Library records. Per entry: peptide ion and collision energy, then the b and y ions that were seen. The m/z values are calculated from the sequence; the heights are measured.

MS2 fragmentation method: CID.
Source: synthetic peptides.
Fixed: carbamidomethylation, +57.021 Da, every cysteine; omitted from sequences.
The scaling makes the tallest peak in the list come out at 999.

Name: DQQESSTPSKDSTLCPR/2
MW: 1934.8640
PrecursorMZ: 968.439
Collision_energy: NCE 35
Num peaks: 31
372.151 30 b3
432.202 90 y3
501.194 60 b4
545.286 40 y4
580.790 50 y10(2+)
588.226 40 b5
631.314 20 y11(2+)
646.334 50 y5
675.258 20 b6
696.300 10 b13(2+)
718.346 120 y13(2+)
733.366 390 y6
776.306 30 b7
782.867 40 y14(2+)
846.896 110 y15(2+)
848.393 190 y7
910.926 519 y16(2+)
960.391 90 b9
976.488 40 y8
1063.520 40 y9
1088.485 10 b10
1160.573 999 y10
1203.512 190 b11
1261.620 180 y11
1290.544 20 b12
1348.653 140 y12
1391.592 10 b13
1435.685 140 y13
1504.676 20 b14
1564.727 40 y14
1664.707 20 b15

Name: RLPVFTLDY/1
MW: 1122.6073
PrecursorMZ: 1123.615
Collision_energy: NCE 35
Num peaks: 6
613.382 10 b5
714.430 10 b6
827.514 50 b7
854.429 20 y7
942.541 999 b8
967.513 10 y8

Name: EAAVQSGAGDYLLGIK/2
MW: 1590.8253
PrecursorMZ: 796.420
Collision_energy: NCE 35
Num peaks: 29
272.124 50 b3
317.218 110 y3
371.193 100 b4
430.302 90 y4
439.753 20 y8(2+)
499.251 90 b5
543.386 60 y5
586.283 90 b6
611.327 120 y12(2+)
643.305 50 b7
660.862 170 y13(2+)
696.380 190 y14(2+)
706.450 100 y6
714.342 150 b8
771.363 40 b9
821.477 90 y7
878.498 659 y8
886.390 40 b10
949.535 220 y9
1006.557 619 y10
1049.453 30 b11
1093.589 999 y11
1162.537 70 b12
1221.647 669 y12
1275.622 130 b13
1320.716 80 y13
1332.643 30 b14
1391.753 20 y14
1445.727 150 b15

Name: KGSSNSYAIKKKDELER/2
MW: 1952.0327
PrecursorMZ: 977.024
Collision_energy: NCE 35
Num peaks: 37
304.162 20 y2
417.246 200 y3
474.231 70 b5
546.288 989 y4
561.263 40 b6
579.846 10 y9(2+)
615.364 30 y10(2+)
661.315 440 y5
696.896 10 y11(2+)
724.326 150 b7
740.412 10 y12(2+)
768.904 20 b14(2+)
789.410 629 y6
795.363 170 b8
797.433 70 y13(2+)
825.446 40 b15(2+)
840.949 90 y14(2+)
884.465 270 y15(2+)
889.968 160 b16(2+)
908.447 509 b9
912.976 999 y16(2+)
917.505 799 y7
1036.542 390 b10
1045.600 739 y8
1158.684 400 y9
1164.637 300 b11
1229.721 519 y10
1292.732 200 b12
1392.785 220 y11
1407.759 589 b13
1479.817 150 y12
1536.802 110 b14
1593.859 50 y13
1649.886 30 b15
1680.891 20 y14
1778.928 220 b16
1824.945 10 y16

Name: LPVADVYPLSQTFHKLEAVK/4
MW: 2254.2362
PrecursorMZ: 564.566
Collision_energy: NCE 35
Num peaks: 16
429.907 20 y11(3+)
496.277 20 b5
499.952 939 y13(3+)
536.811 100 y9(2+)
554.307 70 y14(3+)
595.345 310 b6
600.840 30 y10(2+)
644.356 250 y11(2+)
649.351 20 y17(3+)
682.374 70 y18(3+)
700.898 140 y12(2+)
714.725 20 y19(3+)
749.425 999 y13(2+)
758.408 200 b7
830.956 30 y14(2+)
938.004 10 y16(2+)

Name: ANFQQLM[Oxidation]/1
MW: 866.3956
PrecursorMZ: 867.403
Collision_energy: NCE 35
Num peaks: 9
279.137 10 y2
333.156 60 b3
407.196 130 y3
461.214 70 b4
535.254 100 y4
589.273 420 b5
682.323 280 y5
702.357 999 b6
796.366 70 y6

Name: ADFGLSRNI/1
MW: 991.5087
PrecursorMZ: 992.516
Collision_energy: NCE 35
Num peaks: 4
659.383 10 y6
747.378 30 b7
806.452 999 y7
861.421 20 b8

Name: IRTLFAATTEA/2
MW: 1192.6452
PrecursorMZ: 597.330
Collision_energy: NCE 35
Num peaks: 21
219.098 67 y2
270.192 33 b2
320.145 111 y3
371.240 22 b3
387.237 11 b7(2+)
421.193 178 y4
437.761 67 b8(2+)
484.324 122 b4
488.285 67 b9(2+)
492.230 111 y5
540.788 44 y10(2+)
552.806 999 b10(2+)
563.267 89 y6
631.393 189 b5
702.430 266 b6
710.336 55 y7
773.467 544 b7
823.420 22 y8
874.515 389 b8
924.467 33 y9
975.562 333 b9

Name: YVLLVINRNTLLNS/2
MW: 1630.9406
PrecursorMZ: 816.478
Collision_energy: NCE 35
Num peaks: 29
263.139 40 b2
333.177 190 y3
376.223 110 b3
409.230 30 y7(2+)
446.261 100 y4
489.307 130 b4
522.793 40 y9(2+)
543.327 40 b9(2+)
547.309 40 y5
572.328 30 y10(2+)
588.376 310 b5
593.851 200 b10(2+)
628.870 20 y11(2+)
650.393 679 b11(2+)
661.352 70 y6
685.412 60 y12(2+)
701.460 210 b6
706.935 789 b12(2+)
763.956 979 b13(2+)
931.496 280 y8
971.604 250 b8
1044.580 400 y9
1085.647 160 b9
1143.648 170 y10
1186.694 430 b10
1256.732 50 y11
1299.778 999 b11
1369.816 10 y12
1412.862 649 b12

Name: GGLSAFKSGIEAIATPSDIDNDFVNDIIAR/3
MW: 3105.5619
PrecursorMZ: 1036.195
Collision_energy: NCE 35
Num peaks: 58
359.240 50 y3
386.203 20 b5
472.324 70 y4
524.277 10 b11(2+)
533.272 30 b6
559.796 70 b12(2+)
587.351 70 y5
616.338 60 b13(2+)
646.318 70 y11(2+)
651.856 40 b14(2+)
661.367 30 b7
701.394 200 y6
702.859 220 y12(2+)
748.399 20 b8
750.906 20 b16(2+)
760.373 20 y13(2+)
794.422 30 b17(2+)
800.462 140 y7
803.889 20 y14(2+)
805.420 20 b9
851.936 20 b18(2+)
852.415 999 y15(2+)
902.939 559 y16(2+)
908.478 60 b19(2+)
918.504 90 b10
938.458 250 y17(2+)
947.531 120 y8
995.000 110 y18(2+)
1023.013 30 b21(2+)
1047.547 50 b11
1062.558 100 y9
1080.526 30 b22(2+)
1095.040 50 y20(2+)
1118.584 170 b12
1151.582 20 y21(2+)
1154.061 20 b23(2+)
1176.601 130 y10
1180.092 20 y22(2+)
1203.595 180 b24(2+)
1223.608 40 y23(2+)
1231.668 340 b13
1260.616 70 b25(2+)
1287.656 30 y24(2+)
1291.628 270 y11
1302.705 260 b14
1318.130 70 b26(2+)
1361.190 50 y25(2+)
1374.672 90 b27(2+)
1396.709 20 y26(2+)
1403.753 430 b15
1404.712 370 y12
1431.214 100 b28(2+)
1466.732 40 b29(2+)
1519.739 40 y13
1606.771 50 y14
1703.823 370 y15
1804.871 70 y16
1875.908 40 y17

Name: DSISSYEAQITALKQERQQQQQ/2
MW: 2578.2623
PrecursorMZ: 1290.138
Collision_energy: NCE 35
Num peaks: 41
653.278 20 b6
659.311 20 y5
692.868 10 y11(2+)
743.392 20 y12(2+)
754.386 20 b14(2+)
782.320 50 b7
799.934 50 y13(2+)
815.412 270 y6
818.415 30 b15(2+)
853.357 50 b8
863.963 20 y14(2+)
882.936 20 b16(2+)
899.482 220 y15(2+)
944.454 220 y7
960.987 40 b17(2+)
964.003 100 y16(2+)
981.416 70 b9
1025.016 20 b18(2+)
1045.535 60 y17(2+)
1072.513 490 y8
1089.045 230 b19(2+)
1094.500 100 b10
1132.567 260 y19(2+)
1153.075 180 b20(2+)
1189.109 100 y20(2+)
1195.548 50 b11
1200.608 539 y9
1217.104 430 b21(2+)
1232.625 999 y21(2+)
1266.585 30 b12
1313.692 330 y10
1379.669 50 b13
1384.729 290 y11
1485.777 569 y12
1598.861 240 y13
1635.822 60 b15
1726.919 120 y14
1764.865 80 b16
1797.957 90 y15
1920.966 30 b17
1926.999 40 y16

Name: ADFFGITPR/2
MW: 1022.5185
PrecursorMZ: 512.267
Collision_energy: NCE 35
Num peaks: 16
175.119 20 y1
187.071 20 b2
272.172 230 y2
334.140 170 b3
345.700 10 y6(2+)
373.219 929 y3
419.235 490 y7(2+)
476.748 20 y8(2+)
481.208 290 b4
486.303 270 y4
538.230 120 b5
543.325 999 y5
651.314 709 b6
690.393 380 y6
752.361 190 b7
837.462 120 y7

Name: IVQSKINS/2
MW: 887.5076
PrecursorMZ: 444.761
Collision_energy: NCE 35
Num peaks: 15
213.160 400 b2
220.093 30 y2
333.177 20 y3
338.685 250 y6(2+)
341.218 160 b3
388.219 70 y7(2+)
392.240 110 b7(2+)
428.250 40 b4
461.272 40 y4
548.304 290 y5
556.345 30 b5
669.429 50 b6
676.362 999 y6
775.431 40 y7
783.472 30 b7